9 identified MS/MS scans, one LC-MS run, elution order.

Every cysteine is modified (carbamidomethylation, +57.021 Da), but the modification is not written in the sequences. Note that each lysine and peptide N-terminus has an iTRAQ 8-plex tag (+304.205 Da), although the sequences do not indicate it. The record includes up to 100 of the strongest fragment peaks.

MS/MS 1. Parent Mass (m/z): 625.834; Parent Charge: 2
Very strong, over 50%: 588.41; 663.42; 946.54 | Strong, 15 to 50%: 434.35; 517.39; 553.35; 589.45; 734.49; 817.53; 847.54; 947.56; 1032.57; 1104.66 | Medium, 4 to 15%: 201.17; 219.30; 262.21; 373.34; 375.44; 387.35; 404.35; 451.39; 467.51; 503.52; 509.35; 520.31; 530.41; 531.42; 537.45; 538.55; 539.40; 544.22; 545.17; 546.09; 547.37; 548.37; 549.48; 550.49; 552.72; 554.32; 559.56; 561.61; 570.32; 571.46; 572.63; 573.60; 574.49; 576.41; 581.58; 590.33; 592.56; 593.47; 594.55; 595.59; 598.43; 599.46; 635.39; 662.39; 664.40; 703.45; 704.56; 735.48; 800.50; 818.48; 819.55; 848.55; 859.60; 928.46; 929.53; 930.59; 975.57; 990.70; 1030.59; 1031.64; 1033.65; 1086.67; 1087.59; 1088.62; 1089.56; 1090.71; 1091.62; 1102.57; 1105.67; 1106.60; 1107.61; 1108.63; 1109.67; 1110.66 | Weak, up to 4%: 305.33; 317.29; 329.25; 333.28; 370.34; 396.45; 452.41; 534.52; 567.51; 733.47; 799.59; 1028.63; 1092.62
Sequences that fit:
1) ENDAIQTR | high, 99%
Interpreted peaks:
404.35: y3
517.39: y4
588.41: y5
703.45: y6
817.53: y7
434.35: b1
548.37: b2
663.42: b3
734.49: b4
847.54: b5
975.57: b6
799.59: y7-H2O
800.50: y7-NH3
530.41: b2-H2O
520.31: a2
635.39: a3
589.45: y5 M+1
664.40: b3 M+1
704.56: y6 M+1
735.48: b4 M+1
818.48: y7 M+1
848.55: b5 M+1

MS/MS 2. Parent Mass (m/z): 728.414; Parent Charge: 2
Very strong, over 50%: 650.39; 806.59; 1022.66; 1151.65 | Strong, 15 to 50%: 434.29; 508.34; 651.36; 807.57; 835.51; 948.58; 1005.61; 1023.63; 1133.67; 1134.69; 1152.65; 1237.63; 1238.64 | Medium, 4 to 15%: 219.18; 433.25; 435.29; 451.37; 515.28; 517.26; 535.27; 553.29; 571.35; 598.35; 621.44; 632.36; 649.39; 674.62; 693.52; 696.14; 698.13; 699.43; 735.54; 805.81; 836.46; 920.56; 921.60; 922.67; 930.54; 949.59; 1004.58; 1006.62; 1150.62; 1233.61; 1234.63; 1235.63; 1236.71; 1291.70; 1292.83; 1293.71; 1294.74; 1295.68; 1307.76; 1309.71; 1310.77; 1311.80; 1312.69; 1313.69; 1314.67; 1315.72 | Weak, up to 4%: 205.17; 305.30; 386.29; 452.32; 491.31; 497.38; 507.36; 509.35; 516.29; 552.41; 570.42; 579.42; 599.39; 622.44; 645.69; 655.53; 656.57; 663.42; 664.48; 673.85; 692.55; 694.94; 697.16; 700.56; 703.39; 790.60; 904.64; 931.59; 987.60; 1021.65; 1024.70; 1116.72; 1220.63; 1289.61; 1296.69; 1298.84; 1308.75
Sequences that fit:
1) ETDANLGK | high, 99%
Interpreted peaks:
451.37: y1
508.34: y2
621.44: y3
735.54: y4
806.59: y5
921.60: y6
1022.66: y7
434.29: b1
650.39: b3
835.51: b5
948.58: b6
1005.61: b7
904.64: y6-NH3
1004.58: y7-H2O
517.26: b2-H2O
632.36: b3-H2O
703.39: b4-H2O
930.54: b6-H2O
987.60: b7-H2O
507.36: a2
920.56: a6
435.29: b1 M+1
452.32: y1 M+1
509.35: y2 M+1
651.36: b3 M+1
807.57: y5 M+1
836.46: b5 M+1
922.67: y6 M+1
949.59: b6 M+1
1006.62: b7 M+1
1023.63: y7 M+1

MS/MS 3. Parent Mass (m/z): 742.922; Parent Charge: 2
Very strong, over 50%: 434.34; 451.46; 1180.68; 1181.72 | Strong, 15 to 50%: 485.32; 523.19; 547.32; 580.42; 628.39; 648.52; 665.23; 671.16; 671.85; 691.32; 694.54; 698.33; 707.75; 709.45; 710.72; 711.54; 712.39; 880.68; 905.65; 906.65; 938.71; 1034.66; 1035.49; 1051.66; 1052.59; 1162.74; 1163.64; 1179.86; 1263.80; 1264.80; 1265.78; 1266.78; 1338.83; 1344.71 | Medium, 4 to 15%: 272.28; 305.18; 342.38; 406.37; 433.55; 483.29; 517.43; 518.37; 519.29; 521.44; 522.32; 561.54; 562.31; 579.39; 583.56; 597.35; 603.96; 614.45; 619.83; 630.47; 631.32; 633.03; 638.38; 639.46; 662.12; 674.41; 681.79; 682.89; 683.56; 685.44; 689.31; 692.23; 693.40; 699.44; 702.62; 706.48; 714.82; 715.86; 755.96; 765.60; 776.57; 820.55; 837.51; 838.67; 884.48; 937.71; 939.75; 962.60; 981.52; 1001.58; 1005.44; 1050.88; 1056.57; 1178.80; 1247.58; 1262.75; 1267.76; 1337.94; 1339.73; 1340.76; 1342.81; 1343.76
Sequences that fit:
1) ELTQEEK | high, 99%
Interpreted peaks:
451.46: y1
580.42: y2
709.45: y3
837.51: y4
938.71: y5
1051.66: y6
434.34: b1
547.32: b2
648.52: b3
776.57: b4
905.65: b5
1034.66: b6
820.55: y4-NH3
630.47: b3-H2O
406.37: a1
838.67: y4 M+1
906.65: b5 M+1
939.75: y5 M+1
1035.49: b6 M+1
1052.59: y6 M+1

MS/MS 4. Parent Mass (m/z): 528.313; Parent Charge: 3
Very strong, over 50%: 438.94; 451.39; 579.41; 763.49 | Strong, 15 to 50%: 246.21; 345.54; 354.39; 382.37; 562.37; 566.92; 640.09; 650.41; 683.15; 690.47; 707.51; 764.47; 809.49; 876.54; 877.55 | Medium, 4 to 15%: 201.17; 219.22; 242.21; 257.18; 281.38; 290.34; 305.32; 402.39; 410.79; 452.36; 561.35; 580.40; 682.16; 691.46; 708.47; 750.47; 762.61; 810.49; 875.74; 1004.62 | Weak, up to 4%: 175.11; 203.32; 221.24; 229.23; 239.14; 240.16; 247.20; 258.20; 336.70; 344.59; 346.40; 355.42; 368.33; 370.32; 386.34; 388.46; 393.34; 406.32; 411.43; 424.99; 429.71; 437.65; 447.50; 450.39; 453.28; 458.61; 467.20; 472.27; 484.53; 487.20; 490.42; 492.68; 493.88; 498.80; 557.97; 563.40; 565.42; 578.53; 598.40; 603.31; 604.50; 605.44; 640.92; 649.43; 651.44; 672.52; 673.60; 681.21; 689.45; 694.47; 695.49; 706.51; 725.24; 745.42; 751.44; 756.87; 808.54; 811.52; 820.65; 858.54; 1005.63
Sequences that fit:
1) TDELIQQK | high, 99%
Interpreted peaks:
451.39: y1
579.41: y2
290.34: y2^2+
707.51: y3
354.39: y3^2+
410.79: y4^2+
406.32: b1
650.41: b3
763.49: b4
382.37: b4^2+
876.54: b5
438.94: b5^2+
1004.62: b6
566.92: b7^2+
562.37: y2-NH3
689.45: y3-H2O
690.47: y3-NH3
493.88: b6-H2O^2+
452.36: y1 M+1
563.40: y2-NH3 M+1
580.40: y2 M+1
651.44: b3 M+1
691.46: y3-NH3 M+1
708.47: y3 M+1
764.47: b4 M+1
877.55: b5 M+1
1005.63: b6 M+1

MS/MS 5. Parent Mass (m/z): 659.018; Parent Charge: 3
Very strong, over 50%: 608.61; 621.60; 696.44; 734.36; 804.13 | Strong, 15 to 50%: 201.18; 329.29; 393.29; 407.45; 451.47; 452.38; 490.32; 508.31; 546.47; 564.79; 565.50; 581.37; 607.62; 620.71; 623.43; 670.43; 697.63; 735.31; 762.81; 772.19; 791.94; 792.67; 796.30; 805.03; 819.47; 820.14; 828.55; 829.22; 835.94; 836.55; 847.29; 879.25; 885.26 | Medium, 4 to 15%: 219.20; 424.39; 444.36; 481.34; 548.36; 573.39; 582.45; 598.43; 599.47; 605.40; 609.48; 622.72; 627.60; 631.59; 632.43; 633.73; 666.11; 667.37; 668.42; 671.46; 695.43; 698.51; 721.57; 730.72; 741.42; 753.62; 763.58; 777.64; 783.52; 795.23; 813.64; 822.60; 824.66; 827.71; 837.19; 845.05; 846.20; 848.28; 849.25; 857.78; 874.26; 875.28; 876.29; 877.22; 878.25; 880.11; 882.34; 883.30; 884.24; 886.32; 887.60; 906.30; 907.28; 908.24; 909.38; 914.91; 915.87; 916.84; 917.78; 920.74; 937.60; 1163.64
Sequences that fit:
1) FEDKLPEDM(+15.99)AR | high, 98%
Interpreted peaks:
393.29: y3
508.31: y4
734.36: y6
581.37: b2
696.44: b3
564.79: b4^2+
621.60: b5^2+
791.94: b8^2+
424.39: a1 or y7^2+
697.63: b3 M+1
735.31: y6 M+1

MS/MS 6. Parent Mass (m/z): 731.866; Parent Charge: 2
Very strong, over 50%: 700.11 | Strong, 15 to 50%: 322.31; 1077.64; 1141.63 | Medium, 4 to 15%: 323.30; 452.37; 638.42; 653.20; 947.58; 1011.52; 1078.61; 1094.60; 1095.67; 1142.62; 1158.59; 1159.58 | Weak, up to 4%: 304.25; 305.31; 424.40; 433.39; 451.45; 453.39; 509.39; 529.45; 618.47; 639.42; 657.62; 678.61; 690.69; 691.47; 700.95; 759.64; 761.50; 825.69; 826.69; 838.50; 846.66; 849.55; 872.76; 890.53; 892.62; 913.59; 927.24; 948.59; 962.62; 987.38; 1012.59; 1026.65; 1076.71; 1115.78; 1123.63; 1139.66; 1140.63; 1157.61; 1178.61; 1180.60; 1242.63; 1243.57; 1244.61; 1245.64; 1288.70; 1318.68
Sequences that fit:
1) FGEM(+15.99)QLDFR | high, 99%
Interpreted peaks:
322.31: y2
1011.52: y8
452.37: b1
638.42: b3
1141.63: b7
305.31: y2-NH3
453.39: b1 M+1
639.42: b3 M+1
1012.59: y8 M+1
1142.62: b7 M+1

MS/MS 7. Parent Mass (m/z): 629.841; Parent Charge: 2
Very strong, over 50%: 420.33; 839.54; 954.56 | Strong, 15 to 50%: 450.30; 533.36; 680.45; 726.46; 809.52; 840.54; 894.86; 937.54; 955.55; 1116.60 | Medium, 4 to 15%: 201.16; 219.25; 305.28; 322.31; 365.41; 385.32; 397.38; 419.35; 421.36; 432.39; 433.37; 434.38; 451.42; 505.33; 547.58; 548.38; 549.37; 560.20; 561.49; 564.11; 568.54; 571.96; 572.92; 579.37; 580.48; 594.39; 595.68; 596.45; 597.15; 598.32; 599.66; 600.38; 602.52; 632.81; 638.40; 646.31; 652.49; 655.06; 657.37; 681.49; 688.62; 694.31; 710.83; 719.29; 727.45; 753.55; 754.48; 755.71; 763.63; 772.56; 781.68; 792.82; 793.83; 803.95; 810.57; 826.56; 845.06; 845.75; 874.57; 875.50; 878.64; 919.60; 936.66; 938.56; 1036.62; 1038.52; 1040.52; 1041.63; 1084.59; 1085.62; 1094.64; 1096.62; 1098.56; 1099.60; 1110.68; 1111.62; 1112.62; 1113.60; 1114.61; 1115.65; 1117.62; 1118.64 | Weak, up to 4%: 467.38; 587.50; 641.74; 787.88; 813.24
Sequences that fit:
1) DLFEQFR | high, 99%
Interpreted peaks:
322.31: y2
450.30: y3
579.37: y4
726.46: y5
839.54: y6
420.33: b1
533.36: b2
680.45: b3
809.52: b4
937.54: b5
1084.59: b6
305.28: y2-NH3
432.39: y3-H2O
919.60: b5-H2O
505.33: a2
652.49: a3
421.36: b1 M+1
580.48: y4 M+1
681.49: b3 M+1
727.45: y5 M+1
810.57: b4 M+1
840.54: y6 M+1
938.56: b5 M+1

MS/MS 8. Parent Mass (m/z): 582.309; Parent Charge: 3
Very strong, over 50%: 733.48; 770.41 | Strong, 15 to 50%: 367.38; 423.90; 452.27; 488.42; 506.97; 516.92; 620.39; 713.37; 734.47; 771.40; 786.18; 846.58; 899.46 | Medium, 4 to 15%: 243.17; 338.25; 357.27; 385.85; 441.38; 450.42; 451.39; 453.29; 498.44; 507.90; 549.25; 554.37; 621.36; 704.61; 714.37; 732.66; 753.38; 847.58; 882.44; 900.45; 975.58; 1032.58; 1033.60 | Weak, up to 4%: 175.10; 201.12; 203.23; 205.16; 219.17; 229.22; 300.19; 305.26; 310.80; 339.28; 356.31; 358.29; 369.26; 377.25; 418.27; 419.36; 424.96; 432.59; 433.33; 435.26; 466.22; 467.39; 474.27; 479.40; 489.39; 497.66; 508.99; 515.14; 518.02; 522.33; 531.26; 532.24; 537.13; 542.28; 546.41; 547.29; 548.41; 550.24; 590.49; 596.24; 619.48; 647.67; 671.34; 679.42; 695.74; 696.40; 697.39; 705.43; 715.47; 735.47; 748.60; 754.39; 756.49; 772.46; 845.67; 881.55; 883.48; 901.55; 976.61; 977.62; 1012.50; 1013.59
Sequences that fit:
1) SDLLLEGFNNYR | high, 99%
Interpreted peaks:
175.10: y1
338.25: y2
452.27: y3
713.37: y5
770.41: y6
385.85: y6^2+
899.46: y7
450.42: y7^2+
1012.50: y8
506.97: y8^2+
620.39: b3
733.48: b4
367.38: b4^2+
846.58: b5
423.90: b5^2+
975.58: b6
488.42: b6^2+
1032.58: b7
516.92: b7^2+
590.49: b8^2+
704.61: b10^2+
786.18: b11^2+
549.25: y4-NH3
696.40: y5-NH3
753.38: y6-NH3
882.44: y7-NH3
554.37: y9-H2O^2+
453.29: y3 M+1
550.24: y4-NH3 M+1
621.36: b3 M+1
697.39: y5-NH3 M+1
714.37: y5 M+1
734.47: b4 M+1
754.39: y6-NH3 M+1
771.40: y6 M+1
847.58: b5 M+1
883.48: y7-NH3 M+1
900.45: y7 M+1
976.61: b6 M+1
1013.59: y8 M+1
1033.60: b7 M+1

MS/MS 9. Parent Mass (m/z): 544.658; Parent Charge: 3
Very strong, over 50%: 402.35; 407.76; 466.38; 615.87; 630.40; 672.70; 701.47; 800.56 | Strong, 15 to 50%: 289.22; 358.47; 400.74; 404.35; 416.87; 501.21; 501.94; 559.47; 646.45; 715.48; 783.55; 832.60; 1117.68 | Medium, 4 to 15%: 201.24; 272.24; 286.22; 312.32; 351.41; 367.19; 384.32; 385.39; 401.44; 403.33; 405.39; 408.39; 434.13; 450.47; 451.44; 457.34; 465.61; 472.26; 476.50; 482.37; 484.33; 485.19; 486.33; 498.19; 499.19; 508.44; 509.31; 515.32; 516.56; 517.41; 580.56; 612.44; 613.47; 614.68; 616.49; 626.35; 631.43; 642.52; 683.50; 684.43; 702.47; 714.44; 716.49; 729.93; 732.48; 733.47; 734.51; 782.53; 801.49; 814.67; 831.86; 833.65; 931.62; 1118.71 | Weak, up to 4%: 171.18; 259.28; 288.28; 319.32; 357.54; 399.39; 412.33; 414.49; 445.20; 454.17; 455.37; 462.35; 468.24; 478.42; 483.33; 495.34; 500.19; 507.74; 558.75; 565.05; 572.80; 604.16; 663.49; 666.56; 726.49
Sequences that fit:
1) VLESVVADLLNR | high, 99%
Interpreted peaks:
289.22: y2
402.35: y3
515.32: y4
630.40: y5
701.47: y6
351.41: y6^2+
800.56: y7
400.74: y7^2+
450.47: y8^2+
404.35: b1
517.41: b2
646.45: b3
733.47: b4
832.60: b5
416.87: b5^2+
931.62: b6
466.38: b6^2+
501.94: b7^2+
1117.68: b8
559.47: b8^2+
615.87: b9^2+
672.70: b10^2+
272.24: y2-NH3
384.32: y3-H2O
612.44: y5-H2O
613.47: y5-NH3
715.48: b4-H2O
403.33: y3 M+1
405.39: b1 M+1
631.43: y5 M+1
702.47: y6 M+1
716.49: b4-H2O M+1
734.51: b4 M+1
801.49: y7 M+1
833.65: b5 M+1
1118.71: b8 M+1

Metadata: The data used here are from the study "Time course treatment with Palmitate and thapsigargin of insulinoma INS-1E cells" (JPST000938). Source organism: Rattus rattus. The proteins were cleaved with trypsin. Instrument: LTQ Orbitrap Velos; fragmentation: CID. Fragments were measured at unit resolution, so match them within 0.5 m/z.